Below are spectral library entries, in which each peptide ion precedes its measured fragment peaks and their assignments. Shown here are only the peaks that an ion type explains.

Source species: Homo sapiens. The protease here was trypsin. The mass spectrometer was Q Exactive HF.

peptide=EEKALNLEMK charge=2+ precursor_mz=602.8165
```
147.113	54 <y1>
278.152	168 <y2>
369.176	1000 <b3-H2O>
387.186	173 <b3>
389.185	69 <y3-H2O>
440.215	570 <b4-H2O>
458.223	236 <b4>
634.325	708 <y5>
747.406	671 <y6>
818.448	367 <y7>
```
Probability: 0.99

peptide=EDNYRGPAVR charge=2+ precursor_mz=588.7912
```
157.108	21 <y1-H2O>
158.092	178 <y1-NH3>
169.096	22 <PA internal>
175.119	1000 <y1>
217.082	69 <a2>
227.065	123 <b2-H2O>
245.076	103 <b2>
257.160	122 <y2-NH3>
274.187	88 <y2>
328.199	32 <y6^2>
341.107	136 <b3-H2O>
359.118	73 <b3>
368.158	18 <b6^2>
409.734	75 <y7^2>
442.278	159 <y4>
458.243	119 <y8-NH3^2>
466.756	802 <y8^2>
482.271	42 <y5-NH3>
499.298	681 <y5>
504.173	22 <b4-H2O>
524.272	131 <y9^2>
579.786	303 <parent-H2O^2>
638.369	288 <y6-NH3>
678.282	79 <b5>
717.293	41 <b6-H2O>
735.303	44 <b6>
801.438	152 <y7-NH3>
875.398	44 <a8>
885.384	129 <b8-H2O>
886.369	28 <b8-NH3>
903.401	287 <b8>
915.476	88 <y8-NH3>
974.464	287 <a9>
984.447	23 <b9-H2O>
1002.461	291 <b9>
1030.513	40 <y9-NH3>
```
Probability: 0.99

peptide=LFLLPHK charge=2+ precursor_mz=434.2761
```
147.113	144 <y1>
183.149	60 <LP-CO internal>
199.180	127 <LL-CO internal>
207.124	44 <PH-CO internal>
211.145	61 <LP internal>
227.174	34 <LL internal>
233.164	740 <a2>
235.119	569 <PH internal>
261.159	412 <b2>
266.160	126 <y2-H2O>
284.171	290 <y2>
363.212	184 <y3-H2O>
381.223	1000 <y3>
494.307	154 <y4>
607.397	204 <y5>
754.456	121 <y6>
```
Probability: 0.99